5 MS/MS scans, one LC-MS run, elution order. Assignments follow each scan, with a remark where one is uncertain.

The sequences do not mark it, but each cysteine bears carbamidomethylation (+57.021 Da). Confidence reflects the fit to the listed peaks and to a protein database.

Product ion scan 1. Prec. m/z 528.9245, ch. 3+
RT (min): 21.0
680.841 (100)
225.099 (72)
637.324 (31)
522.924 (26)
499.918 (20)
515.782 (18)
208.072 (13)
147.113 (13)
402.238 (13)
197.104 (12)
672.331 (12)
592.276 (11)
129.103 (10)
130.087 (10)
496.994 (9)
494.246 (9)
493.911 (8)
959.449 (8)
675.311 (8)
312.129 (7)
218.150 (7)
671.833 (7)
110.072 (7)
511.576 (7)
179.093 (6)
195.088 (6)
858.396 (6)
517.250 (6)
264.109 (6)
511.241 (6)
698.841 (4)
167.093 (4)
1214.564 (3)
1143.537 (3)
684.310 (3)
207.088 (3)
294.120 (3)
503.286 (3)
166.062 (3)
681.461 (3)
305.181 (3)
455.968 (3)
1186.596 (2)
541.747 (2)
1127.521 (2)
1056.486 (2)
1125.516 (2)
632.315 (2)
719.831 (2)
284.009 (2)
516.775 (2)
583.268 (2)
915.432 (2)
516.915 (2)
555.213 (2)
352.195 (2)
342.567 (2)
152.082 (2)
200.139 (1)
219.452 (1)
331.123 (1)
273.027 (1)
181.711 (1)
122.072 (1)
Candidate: SHSGGEERLETPSAK (confident)
Explained intensity: 75% | Order not fixed by the main ion series: G4-E6, E7-L9
Fragment ions: 110.072 = imm. H | 129.103 = y1-H2O | 130.087 = y1-NH3 | 147.113 = y1 | 197.104 = a2 | 200.139 = y2-H2O | 207.088 = b2-H2O | 218.150 = y2 | 225.099 = b2 | 294.120 = b3-H2O | 305.181 = y3 | 312.129 = b3 | 331.123 = int SGGE | 402.238 = y4 | 499.918 = y14+++ | 503.286 = y5 | 515.782 = y9++ | 522.924 = precursor-H2O+++ | 541.747 = b10++ | 555.213 = b6 | 583.268 = b11-H2O++ | 592.276 = b11++ | 632.315 = y6 | 637.324 = y12++ | 671.833 = y13-H2O++ | 672.331 = y13-NH3++ | 675.311 = b13-H2O++ | 680.841 = y13++ | 684.310 = b13++ | 719.831 = b14++

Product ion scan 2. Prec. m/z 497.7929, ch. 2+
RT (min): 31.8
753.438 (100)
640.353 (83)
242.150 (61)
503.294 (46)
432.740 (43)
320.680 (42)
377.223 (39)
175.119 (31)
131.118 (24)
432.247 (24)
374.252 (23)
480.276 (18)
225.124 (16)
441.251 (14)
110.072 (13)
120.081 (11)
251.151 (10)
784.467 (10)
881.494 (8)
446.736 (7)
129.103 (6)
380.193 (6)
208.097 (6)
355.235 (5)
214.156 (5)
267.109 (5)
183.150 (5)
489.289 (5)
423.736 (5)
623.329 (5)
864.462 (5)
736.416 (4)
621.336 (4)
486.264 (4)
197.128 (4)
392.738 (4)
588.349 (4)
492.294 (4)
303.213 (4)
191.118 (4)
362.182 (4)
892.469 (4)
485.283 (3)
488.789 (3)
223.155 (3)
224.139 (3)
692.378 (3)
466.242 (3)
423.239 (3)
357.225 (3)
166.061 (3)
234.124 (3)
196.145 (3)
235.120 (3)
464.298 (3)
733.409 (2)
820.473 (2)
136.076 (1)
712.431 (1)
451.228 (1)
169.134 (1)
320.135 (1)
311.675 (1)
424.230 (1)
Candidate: LQLHEAKR (confident)
Explained intensity: 82% | Order not fixed by the main ion series: none
Fragment ions: 110.072 = imm. H | 175.119 = y1 | 214.156 = a2 | 223.155 = int LH-CO | 224.139 = b2-H2O | 225.124 = b2-NH3 | 242.150 = b2 | 251.151 = int LH | 267.109 = int HE | 303.213 = y2 | 311.675 = y5-H2O++ | 320.680 = y5++ | 355.235 = b3 | 357.225 = y3-NH3 | 362.182 = int LHE-H2O | 374.252 = y3 | 377.223 = y6++ | 380.193 = int LHE | 432.247 = y7-H2O++ | 432.740 = y7-NH3++ | 441.251 = y7++ | 451.228 = int LHEA | 464.298 = a4 | 466.242 = int HEAK | 485.283 = y4-H2O | 486.264 = y4-NH3 | 488.789 = precursor-H2O++ | 492.294 = b4 | 503.294 = y4 | 621.336 = b5 | 623.329 = y5-NH3 | 640.353 = y5 | 692.378 = b6 | 736.416 = y6-NH3 | 753.438 = y6 | 820.473 = b7 | 864.462 = y7-NH3 | 881.494 = y7

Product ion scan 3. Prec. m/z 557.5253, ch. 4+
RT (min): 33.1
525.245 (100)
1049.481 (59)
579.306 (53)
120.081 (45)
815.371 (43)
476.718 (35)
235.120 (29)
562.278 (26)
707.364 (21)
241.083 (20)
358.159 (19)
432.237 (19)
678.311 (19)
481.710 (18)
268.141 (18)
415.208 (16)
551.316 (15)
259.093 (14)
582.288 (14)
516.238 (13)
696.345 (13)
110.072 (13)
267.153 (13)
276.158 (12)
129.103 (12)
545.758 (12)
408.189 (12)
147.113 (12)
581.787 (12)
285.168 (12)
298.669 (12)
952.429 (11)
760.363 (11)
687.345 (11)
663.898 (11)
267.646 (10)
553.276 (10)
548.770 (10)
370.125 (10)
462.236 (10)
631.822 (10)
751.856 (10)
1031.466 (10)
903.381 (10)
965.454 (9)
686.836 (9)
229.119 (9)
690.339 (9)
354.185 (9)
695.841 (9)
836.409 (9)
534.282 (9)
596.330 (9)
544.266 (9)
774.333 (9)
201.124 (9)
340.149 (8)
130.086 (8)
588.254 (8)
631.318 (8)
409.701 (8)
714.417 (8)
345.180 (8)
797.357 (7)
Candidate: RKFFQ[+0.9840]EEVIPHHSEWEK (leaning); else RKFFQEEVIPHHSEWEK via the M+1 peak (doubtful)
Deamidation and a 13C precursor both add about 1 Da.
Fragment ions for the leading candidate: 110.072 = imm. H | 120.081 = imm. F | 129.103 = y1-H2O | 130.086 = y1-NH3 | 147.113 = y1 | 201.124 = int EV-CO | 229.119 = int EV | 235.120 = int PH | 241.083 = int Q[+0.9840]E-H2O | 259.093 = int Q[+0.9840]E | 276.158 = y2 | 340.149 = int EEV-H2O | 358.159 = int EEV | 408.189 = y6++ | 462.236 = y3 | 476.718 = y7++ | 516.238 = y8-H2O++ | 525.245 = y8++ | 553.276 = precursor-NH3++++ | 581.787 = y9++ | 582.288 = y9++ iso1 | 588.254 = int PHHSE | 631.318 = y10++ | 631.822 = y10++ iso1 | 678.311 = y5 | 686.836 = y11-H2O++ | 695.841 = y11++ | 696.345 = y11++ iso1 | 751.856 = y12-NH3++ | 760.363 = y12++ | 774.333 = int PHHSEW | 797.357 = y6-H2O | 815.371 = y6 | 952.429 = y7 | 1031.466 = y8-H2O | 1049.481 = y8

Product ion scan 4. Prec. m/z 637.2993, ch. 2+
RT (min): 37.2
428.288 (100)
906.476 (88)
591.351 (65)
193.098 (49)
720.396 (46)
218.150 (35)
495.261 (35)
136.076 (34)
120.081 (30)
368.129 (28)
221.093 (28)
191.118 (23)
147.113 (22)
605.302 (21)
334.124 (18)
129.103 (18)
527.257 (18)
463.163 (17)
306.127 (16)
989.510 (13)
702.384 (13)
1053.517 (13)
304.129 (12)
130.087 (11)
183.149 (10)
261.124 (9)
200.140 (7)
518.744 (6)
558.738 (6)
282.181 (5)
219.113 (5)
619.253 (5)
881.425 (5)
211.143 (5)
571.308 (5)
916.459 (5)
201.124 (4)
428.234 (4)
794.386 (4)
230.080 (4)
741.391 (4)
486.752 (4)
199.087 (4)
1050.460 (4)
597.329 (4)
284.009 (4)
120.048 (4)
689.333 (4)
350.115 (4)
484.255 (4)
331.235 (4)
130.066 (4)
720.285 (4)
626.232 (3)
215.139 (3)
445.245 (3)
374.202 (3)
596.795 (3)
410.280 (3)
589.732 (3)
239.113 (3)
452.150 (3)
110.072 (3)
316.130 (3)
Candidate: GYM[+15.9949]WEYPIAK (confident)
Explained intensity: 83% | Order not fixed by the main ion series: G1-Y2
Fragment ions: 129.103 = y1-H2O | 130.087 = y1-NH3 | 136.076 = imm. Y | 147.113 = y1 | 183.149 = int PI-CO | 193.098 = a2 | 200.140 = y2-H2O | 201.124 = y2-NH3 | 211.143 = int PI | 218.150 = y2 | 221.093 = b2 | 261.124 = int YP | 282.181 = int PIA | 304.129 = b3-CH4SO | 306.127 = int M[+15.9949]W-CO | 316.130 = int WE | 331.235 = y3 | 334.124 = int M[+15.9949]W | 350.115 = b3-H2O | 368.129 = b3 | 410.280 = y4-H2O | 428.288 = y4 | 445.245 = int YPIA | 463.163 = int M[+15.9949]WE | 495.261 = y8-CH4SO++ | 518.744 = y8-NH3++ | 527.257 = y8++ | 591.351 = y5 | 605.302 = precursor-CH4SO++ | 619.253 = b5-CH4SO | 626.232 = int YM[+15.9949]WE | 702.384 = y6-H2O | 720.396 = y6 | 906.476 = y7 | 989.510 = y8-CH4SO | 1053.517 = y8

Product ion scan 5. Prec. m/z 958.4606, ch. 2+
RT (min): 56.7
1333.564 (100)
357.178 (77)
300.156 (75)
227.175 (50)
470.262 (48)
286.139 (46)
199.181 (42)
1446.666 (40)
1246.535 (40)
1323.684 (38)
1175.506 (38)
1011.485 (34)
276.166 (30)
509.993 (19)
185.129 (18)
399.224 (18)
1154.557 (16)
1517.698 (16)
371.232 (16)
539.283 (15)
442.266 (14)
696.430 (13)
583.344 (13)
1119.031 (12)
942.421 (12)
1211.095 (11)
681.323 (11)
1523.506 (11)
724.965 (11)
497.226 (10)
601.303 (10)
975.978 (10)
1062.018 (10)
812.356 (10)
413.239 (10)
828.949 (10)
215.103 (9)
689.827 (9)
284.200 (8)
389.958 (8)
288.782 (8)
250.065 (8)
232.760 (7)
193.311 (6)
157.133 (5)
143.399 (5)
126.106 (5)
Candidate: IADVAISASEFMFEETR (confident)
Explained intensity: 61% | Order not fixed by the main ion series: I1-A2, S9-F11, F13-E15, T16-R17
Fragment ions: 157.133 = a2 | 185.129 = b2 | 215.103 = int DV | 276.166 = y2 | 284.200 = int VAI | 286.139 = int ADV | 300.156 = b3 | 357.178 = int ADVA | 371.232 = a4 | 399.224 = b4 | 442.266 = a5 | 470.262 = b5 | 583.344 = b6 | 681.323 = y5 | 812.356 = y6 | 1175.506 = y9 | 1246.535 = y10 | 1333.564 = y11 | 1446.666 = y12 | 1517.698 = y13

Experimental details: Sample: Homo sapiens. Frag. method: HCD.